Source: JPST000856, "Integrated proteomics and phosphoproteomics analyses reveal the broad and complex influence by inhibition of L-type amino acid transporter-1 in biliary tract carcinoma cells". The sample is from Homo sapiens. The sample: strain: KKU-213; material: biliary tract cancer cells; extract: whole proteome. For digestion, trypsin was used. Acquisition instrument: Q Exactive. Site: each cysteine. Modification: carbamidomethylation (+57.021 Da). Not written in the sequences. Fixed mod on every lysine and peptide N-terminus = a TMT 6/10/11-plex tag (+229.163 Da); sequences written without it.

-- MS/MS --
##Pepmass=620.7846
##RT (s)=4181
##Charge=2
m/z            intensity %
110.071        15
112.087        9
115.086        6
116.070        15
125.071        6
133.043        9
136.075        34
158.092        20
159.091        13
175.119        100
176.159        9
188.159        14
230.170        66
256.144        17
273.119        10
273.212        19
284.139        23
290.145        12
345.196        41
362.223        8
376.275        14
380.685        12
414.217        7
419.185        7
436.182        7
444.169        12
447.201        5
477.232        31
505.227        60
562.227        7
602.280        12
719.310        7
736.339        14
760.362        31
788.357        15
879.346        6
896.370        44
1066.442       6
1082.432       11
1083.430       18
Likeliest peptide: DCPWYDR (0.99)
Theoretical neutral mass: 1239.5545 Da
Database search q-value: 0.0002
From protein: Cleavage and polyadenylation specificity factor subunit 4 (CPSF4, O95639)
Residues: 123-129
Organism: Homo sapiens
Order not fixed by the main ion series: none
Peak identities:
ion	m/z
y1+	175.12
whole tag	230.17
b2+	505.23
y6+	896.37
b1+	345.20
imm Y	136.08
a4+	760.36
a2+	477.23
internal-PW	284.14
y1-NH3+	158.09
internal-PW-CO	256.14
b4+	788.36
y5+	736.34
imm W	159.09
b3+	602.28
y2+	290.15
internal-CPW	444.17
y2-NH3+	273.12
imm R-NH3	112.09
imm C(cam)	133.04
y3-NH3+	436.18
y5-NH3+	719.31
internal-PWYD	562.23
b6+	1066.44
y6-NH3+	879.35
internal-PWY	447.20